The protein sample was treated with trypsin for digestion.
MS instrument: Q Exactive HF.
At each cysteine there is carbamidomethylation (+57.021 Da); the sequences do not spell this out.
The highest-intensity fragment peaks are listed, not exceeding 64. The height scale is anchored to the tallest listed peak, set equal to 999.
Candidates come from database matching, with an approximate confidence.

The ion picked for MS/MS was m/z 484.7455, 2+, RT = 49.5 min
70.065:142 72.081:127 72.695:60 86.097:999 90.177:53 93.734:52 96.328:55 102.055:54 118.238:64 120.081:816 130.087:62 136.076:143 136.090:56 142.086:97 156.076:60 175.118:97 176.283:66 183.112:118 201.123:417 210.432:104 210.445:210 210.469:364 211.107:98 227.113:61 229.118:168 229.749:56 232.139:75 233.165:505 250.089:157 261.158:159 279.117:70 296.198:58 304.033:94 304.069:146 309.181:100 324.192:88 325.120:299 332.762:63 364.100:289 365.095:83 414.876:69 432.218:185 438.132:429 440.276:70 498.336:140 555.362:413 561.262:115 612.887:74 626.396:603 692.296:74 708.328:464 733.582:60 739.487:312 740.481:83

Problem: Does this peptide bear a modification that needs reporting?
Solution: No, there is none to report.

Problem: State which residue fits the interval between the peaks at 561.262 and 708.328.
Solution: The peaks are 147.066 apart, matching phenylalanine (F) with residue mass 147.068.

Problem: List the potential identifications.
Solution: FLFEAEGR (almost certain, 99%)

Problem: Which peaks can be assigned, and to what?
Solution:
175.118 → y1+
232.139 → y2+
432.218 → y4+
561.262 → y5+
708.328 → y6+
261.158 → b2+
233.165 → a2+
86.097 → imm. L/I
102.055 → imm. E
120.081 → imm. F

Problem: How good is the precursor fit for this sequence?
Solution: The calculated m/z equals 484.7454; accordingly, the error equals +0.1 ppm.

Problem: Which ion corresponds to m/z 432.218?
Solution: The peak at m/z 432.218 is assigned to y4+, which represents the last 4 residues (AEGR), charge 1+.